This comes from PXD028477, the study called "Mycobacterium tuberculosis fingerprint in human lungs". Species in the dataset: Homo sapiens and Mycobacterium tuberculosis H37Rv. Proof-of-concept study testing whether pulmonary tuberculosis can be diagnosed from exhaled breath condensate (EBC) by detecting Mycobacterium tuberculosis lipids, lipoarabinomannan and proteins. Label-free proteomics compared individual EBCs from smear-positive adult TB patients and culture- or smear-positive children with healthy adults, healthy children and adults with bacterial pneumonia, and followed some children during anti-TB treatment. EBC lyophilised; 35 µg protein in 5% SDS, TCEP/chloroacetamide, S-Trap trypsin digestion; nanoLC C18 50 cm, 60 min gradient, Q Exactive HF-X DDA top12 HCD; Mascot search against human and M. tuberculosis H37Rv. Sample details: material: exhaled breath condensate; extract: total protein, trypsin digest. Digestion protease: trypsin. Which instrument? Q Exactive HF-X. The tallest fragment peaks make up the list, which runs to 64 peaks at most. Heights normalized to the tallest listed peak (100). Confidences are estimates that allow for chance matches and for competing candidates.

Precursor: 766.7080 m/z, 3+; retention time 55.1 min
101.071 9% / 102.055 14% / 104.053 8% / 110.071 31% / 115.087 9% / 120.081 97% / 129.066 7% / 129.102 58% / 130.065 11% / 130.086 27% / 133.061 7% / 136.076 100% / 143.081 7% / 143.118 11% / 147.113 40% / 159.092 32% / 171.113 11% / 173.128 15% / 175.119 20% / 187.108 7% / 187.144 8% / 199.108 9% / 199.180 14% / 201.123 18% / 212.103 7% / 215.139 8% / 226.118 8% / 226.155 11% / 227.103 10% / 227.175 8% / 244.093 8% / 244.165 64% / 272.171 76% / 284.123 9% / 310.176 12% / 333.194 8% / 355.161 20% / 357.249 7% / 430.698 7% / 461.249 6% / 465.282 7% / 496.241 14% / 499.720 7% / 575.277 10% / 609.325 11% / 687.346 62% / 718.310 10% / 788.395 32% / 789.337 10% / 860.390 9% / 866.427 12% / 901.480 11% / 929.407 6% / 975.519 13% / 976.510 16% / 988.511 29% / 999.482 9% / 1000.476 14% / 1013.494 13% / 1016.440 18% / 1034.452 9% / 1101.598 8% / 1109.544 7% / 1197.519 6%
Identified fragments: y1 147.113, y2 333.194, y3 461.249, y5 687.346, y6 788.395, y7 901.480, y8 988.511, y9 1101.598, b6 718.310, b8 860.390, b8²⁺ 430.698, b10 1034.452, b11 1197.519, y1-H2O 129.102, y1-NH3 130.086, b9-H2O 929.407, b10-H2O 1016.440, internal-PEQ 355.161, imm. Q 101.071, imm. E 102.055, imm. Y 136.076, imm. W 159.092
Ranked matches: {"(-17.03)-QSNNKYAASSYLSLTPEQWK": "firm"}
Calculated monoisotopic mass: 2297.0964 Da
Mass error: +2.5 ppm
Matched intensity: 44%
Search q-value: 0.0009
Observed mass: 2297.102 Da